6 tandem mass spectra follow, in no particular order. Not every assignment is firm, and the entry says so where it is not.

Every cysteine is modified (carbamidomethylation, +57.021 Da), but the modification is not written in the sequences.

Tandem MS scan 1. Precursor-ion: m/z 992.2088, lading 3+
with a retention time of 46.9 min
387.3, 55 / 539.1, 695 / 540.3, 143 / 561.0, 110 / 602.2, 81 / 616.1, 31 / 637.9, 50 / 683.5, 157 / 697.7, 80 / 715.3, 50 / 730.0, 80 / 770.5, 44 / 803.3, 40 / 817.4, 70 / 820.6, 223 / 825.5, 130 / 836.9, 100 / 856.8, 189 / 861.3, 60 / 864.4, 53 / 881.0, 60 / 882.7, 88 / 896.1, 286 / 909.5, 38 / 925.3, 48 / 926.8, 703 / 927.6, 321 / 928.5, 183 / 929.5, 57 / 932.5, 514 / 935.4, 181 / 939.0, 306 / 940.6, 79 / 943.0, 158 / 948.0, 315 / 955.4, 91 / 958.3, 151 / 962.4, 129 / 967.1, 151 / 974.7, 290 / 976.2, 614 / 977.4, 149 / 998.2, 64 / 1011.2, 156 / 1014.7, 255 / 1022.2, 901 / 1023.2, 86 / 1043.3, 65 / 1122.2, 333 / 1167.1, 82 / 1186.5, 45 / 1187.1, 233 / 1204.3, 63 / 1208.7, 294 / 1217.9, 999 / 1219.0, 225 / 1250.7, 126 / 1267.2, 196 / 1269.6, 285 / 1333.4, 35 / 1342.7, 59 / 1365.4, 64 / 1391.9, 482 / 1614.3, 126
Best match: SKSDALQIAEAANLDLVLVSPNANPPVAR isolated at M+1, probability 0.65; alternatively SKSDALQIAEAAN(deam)LDLVLVSPNANPPVAR, probability 0.15
The extra dalton could be deamidation or an isotope peak.
Ion assignments under the best match: b24^2 at 1217.9, y10 at 1022.2, b18^2 at 926.8, y5 at 539.1, b19^2 at 976.2, y22^2 at 1122.2, y25-H2O^2 at 1269.6, y23^2 at 1187.1, b16^2 at 820.6, y9 at 935.4, y5 13C at 540.3, y10 13C at 1023.2, b6 at 602.2, b14-H2O^2 at 697.7, b10 at 1043.3, b17-H2O^2 at 861.3

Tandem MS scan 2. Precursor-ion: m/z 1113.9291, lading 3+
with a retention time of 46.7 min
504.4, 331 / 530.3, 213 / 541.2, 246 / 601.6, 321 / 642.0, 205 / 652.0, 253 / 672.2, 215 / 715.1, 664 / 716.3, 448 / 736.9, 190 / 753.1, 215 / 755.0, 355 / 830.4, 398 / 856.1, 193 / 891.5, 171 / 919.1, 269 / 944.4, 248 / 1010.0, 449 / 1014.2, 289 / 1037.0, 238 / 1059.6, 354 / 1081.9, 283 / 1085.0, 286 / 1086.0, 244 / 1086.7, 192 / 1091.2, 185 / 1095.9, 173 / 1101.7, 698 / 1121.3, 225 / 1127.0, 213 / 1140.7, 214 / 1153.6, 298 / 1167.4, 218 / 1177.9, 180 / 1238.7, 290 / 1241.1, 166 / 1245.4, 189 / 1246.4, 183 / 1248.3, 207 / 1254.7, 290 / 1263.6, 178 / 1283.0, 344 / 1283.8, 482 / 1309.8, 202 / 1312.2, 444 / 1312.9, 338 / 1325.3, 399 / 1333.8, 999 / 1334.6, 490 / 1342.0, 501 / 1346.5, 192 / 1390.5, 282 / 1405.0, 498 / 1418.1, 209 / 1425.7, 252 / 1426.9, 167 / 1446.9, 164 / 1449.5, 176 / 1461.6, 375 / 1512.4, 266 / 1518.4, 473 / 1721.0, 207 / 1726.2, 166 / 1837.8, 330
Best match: TTLTAAITTVLAKKGFAEASNYAAIDNAPEER isolated at M+2, probability 0.95
Ion assignments: y25^2 at 1333.8, y6 at 715.1, b28^2 at 1405.0, b26^2 at 1312.2, y7 at 830.4, y28^2 at 1461.6, y24^2 at 1283.0, b23-H2O^2 at 1153.6, b25^2 at 1254.7, y9 at 1014.2, y26^2 at 1390.5, y27^2 at 1425.7, b6-H2O at 541.2, b7 at 672.2, y4 at 530.3, b22^2 or y21^2 at 1127.0, y11 at 1248.3, y24^3 at 856.1, b11 at 1086.7, y20^2 at 1091.2, y13 at 1449.5

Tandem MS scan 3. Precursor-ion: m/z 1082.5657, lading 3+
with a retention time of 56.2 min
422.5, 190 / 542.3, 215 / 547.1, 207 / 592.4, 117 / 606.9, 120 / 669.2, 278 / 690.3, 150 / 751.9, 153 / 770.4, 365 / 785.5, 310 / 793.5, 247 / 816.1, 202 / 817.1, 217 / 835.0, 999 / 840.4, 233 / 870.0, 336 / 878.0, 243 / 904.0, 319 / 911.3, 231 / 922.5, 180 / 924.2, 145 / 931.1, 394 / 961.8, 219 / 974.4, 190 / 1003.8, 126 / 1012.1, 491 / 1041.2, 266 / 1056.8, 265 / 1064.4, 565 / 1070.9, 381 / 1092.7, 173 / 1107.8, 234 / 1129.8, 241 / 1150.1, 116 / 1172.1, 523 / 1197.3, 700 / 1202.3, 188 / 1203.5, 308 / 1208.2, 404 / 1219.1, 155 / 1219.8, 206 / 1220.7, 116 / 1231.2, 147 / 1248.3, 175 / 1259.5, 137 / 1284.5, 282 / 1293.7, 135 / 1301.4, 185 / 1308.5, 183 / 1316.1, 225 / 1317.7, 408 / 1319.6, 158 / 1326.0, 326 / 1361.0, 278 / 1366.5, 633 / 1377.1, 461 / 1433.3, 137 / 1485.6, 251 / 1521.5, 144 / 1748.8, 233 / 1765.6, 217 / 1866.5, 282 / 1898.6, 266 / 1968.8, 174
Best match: GAYVLSPQQGETPAGILLATGSEVNLAMEAQK isolated at M+2, probability 0.55
Ion assignments: b16^2 at 785.5, b26^2 at 1284.5, b22^2 at 1056.8, b30^2 at 1485.6, y11 at 1219.8, b27^2 at 1319.6, y12-NH3 at 1259.5, y11 13C at 1220.7

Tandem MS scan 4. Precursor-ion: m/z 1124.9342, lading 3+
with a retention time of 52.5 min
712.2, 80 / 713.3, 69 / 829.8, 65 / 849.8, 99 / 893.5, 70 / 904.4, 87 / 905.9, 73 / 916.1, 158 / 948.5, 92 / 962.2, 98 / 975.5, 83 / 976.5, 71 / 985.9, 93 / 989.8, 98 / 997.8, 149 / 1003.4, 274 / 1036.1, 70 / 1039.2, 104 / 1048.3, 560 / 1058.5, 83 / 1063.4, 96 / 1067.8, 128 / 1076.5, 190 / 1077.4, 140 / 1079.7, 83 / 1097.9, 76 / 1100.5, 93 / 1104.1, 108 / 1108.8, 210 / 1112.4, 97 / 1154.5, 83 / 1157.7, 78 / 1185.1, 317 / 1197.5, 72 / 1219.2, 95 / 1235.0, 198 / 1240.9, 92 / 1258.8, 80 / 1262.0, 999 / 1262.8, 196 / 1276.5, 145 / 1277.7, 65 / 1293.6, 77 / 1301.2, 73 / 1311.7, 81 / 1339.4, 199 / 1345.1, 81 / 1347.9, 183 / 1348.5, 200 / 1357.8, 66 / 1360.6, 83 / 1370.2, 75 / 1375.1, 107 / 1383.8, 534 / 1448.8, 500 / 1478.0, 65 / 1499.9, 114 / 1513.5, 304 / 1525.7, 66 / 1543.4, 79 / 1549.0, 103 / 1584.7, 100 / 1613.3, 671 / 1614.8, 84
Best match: KGAYVLSPQQGETPAGILLATGSEVNLAMEAQK isolated at M+1, probability 0.99
Ion assignments: b32^2 at 1613.3, b21^2 at 1048.3, b28^2 at 1383.8, y14 at 1448.8, b24^2 at 1185.1, b30^2 at 1513.5, y9 at 1003.4, b27^2 at 1348.5, b25^2 at 1235.0, y12 at 1276.5, b16 at 1584.7, b17^2 at 849.8, y8 at 904.4, y13-NH3 at 1360.6, b12 at 1258.8, b18^2 at 905.9, y12 13C at 1277.7

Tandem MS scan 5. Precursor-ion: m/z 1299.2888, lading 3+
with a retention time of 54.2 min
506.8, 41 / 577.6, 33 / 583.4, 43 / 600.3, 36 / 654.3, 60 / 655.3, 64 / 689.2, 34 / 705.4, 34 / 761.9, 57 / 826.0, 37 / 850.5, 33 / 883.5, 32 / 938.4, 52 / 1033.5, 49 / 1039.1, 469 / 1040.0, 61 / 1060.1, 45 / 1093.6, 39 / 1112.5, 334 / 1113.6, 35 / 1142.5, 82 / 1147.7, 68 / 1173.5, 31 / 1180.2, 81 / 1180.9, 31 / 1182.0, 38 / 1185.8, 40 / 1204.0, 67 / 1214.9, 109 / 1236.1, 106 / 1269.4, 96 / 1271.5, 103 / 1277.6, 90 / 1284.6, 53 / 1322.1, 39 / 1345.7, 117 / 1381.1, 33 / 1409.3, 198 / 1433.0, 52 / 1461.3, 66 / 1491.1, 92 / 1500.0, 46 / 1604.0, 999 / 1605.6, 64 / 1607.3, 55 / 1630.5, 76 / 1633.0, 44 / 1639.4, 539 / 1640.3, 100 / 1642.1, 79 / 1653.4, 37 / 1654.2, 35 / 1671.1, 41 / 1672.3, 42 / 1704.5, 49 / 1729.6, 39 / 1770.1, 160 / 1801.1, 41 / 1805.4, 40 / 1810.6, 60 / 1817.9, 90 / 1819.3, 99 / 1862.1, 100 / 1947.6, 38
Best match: ATIANM(ox)APEYGATCGFFPVDDEVLNYLTLTGRDEK isolated at M+1, probability 0.85
Ion assignments: y28^2 at 1604.0, y29^2 at 1639.4, y18^2 at 1039.1, y19^2 at 1112.5, y25^2 at 1409.3, y31^2 at 1770.1, y21^2 at 1214.9, y33-NH3^3 or y33-H2O^3 at 1236.1, y33^2 at 1862.1, y34-H2O^3 at 1269.4, y26^2 at 1491.1, y30^3 at 1142.5, y31^3 at 1180.2, y32^3 at 1204.0, b33^2 at 1810.6, b24-H2O^2 at 1284.6, y32^2 at 1805.4, y14^2 at 826.0, b6-H2O at 600.3, y6 at 705.4, b7 at 689.2, y15^2 at 883.5

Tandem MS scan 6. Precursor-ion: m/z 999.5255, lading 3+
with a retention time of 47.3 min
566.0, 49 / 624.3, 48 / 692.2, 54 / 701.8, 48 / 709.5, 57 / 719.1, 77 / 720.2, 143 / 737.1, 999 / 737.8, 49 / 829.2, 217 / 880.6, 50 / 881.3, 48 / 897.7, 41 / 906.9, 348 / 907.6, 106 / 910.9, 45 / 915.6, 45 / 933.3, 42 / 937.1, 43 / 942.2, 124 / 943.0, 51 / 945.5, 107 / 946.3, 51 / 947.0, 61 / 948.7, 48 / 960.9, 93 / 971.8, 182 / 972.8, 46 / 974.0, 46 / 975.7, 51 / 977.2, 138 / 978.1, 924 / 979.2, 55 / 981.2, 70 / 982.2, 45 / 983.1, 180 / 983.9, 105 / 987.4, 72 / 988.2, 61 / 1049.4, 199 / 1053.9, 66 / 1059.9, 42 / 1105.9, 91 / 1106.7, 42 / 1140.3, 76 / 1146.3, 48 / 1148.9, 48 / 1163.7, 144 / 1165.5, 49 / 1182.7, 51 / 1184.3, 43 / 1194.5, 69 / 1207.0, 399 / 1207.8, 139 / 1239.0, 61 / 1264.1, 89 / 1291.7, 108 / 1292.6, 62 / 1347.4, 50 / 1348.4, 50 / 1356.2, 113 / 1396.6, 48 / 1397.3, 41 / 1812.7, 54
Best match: QGVQGISDLITAPGYVNLDFADVKTVM(ox)K isolated at M+1, probability 0.85
Ion assignments: y22^2 at 1207.0, y16^2 at 906.9, y19^2 at 1049.4, b19^2 at 971.8, y21^2 at 1163.7, y25^2 at 1356.2, y8 at 907.6, y20^2 at 1105.9, y23^2 at 1264.1, b9-H2O at 880.6

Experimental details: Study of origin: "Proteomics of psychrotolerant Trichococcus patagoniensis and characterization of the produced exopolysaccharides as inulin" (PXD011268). The sample is from Trichococcus patagoniensis. Cells lysed by French press; 40 µg protein run briefly on SDS gel, Coomassie stained, reduced and carbamidomethylated, cut into 4 slices, in-gel trypsin digestion; nanoLC–LTQ-Orbitrap XL MS/MS. Protease for the digest: trypsin. Precursors were fragmented using CID. Expect fragment mass errors of up to 0.5 m/z.